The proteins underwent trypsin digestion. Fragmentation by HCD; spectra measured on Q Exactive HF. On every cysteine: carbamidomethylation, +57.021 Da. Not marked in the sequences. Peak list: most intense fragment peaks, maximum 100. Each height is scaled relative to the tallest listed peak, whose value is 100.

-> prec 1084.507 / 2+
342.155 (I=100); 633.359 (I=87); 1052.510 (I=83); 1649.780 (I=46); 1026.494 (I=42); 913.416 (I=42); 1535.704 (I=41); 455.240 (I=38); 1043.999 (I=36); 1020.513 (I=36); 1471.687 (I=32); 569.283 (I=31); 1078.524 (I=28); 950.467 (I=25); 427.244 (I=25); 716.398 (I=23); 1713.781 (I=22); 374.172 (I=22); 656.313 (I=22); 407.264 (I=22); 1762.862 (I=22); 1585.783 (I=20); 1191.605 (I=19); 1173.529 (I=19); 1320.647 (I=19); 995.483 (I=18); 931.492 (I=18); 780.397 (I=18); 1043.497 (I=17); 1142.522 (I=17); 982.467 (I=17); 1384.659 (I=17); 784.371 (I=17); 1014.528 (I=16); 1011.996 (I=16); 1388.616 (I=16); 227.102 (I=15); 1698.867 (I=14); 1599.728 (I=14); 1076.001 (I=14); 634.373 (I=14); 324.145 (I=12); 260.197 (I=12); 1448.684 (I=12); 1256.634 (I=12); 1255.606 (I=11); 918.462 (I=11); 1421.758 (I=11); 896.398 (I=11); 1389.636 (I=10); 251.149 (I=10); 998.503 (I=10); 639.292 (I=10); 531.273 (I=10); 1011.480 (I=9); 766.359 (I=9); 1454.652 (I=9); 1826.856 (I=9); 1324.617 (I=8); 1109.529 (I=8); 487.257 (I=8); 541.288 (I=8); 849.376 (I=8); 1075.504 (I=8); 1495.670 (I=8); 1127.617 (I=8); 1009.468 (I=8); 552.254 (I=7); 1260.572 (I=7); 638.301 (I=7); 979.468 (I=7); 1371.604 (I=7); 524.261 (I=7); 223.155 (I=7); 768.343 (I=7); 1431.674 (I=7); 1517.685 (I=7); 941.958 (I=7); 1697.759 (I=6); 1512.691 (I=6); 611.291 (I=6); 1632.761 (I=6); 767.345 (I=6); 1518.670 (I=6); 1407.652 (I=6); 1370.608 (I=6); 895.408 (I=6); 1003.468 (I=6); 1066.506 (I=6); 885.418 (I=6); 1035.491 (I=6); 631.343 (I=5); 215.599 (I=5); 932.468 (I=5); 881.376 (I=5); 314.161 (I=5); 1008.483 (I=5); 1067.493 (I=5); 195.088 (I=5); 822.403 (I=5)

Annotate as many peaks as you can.
342.155 b3+ | 633.359 y5+ | 1052.510 precursor-CH4SO++ | 1649.780 y14-CH4SO+ | 1026.494 b9+ | 913.416 b8+ | 455.240 b4+ | 569.283 b5+ | 1078.524 y9-CH4SO+ | 950.467 y16-CH4SO++ | 427.244 a4+ | 716.398 y6-CH4SO+ | 1713.781 y14+ | 374.172 internal PEF | 656.313 b6+ | 407.264 y3+ | 1762.862 y15-CH4SO+ | 1191.605 y10-CH4SO+ | 1173.529 b10+ | 1320.647 y11-CH4SO+ | 995.483 y8+ | 931.492 y8-CH4SO+ | 780.397 y6+ | 1142.522 y9+ | 982.467 y16++ | 1384.659 y11+ | 784.371 b7+ | 1388.616 b12+ | 227.102 internal PE | 1599.728 y13+ | 1076.001 precursor-NH3++ | 324.145 b3-H2O+ | 260.197 y2+ | 1255.606 y10+ | 896.398 b8-NH3+ | 251.149 internal HL | 998.503 a9+ | 639.292 b6-NH3+ | 766.359 b7-H2O+ | 1826.856 y15+ | 1324.617 b12-CH4SO+ | 1109.529 b10-CH4SO+ | 487.257 internal PEFI | 541.288 a5+ | 1075.504 precursor-H2O++ | 1495.670 y12-NH3+ | 1009.468 b9-NH3+ | 552.254 b5-NH3+ | 1260.572 b11+ | 638.301 b6-H2O+ | 1371.604 b12-NH3+ | 223.155 internal HL-CO | 768.343 b13++ | 1697.759 b15-CH4SO+ | 1512.691 y12+ | 767.345 b7-NH3+ | 1370.608 b12-H2O+ | 895.408 b8-H2O+ | 885.418 a8+ | 881.376 b15++ | 314.161 a3+ | 1008.483 b9-H2O+ | 195.088 internal GH

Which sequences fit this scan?
FGHLNSQEIM[Oxidation]SQM[Oxidation]PEFIK
Estimated confidence: secure, 99%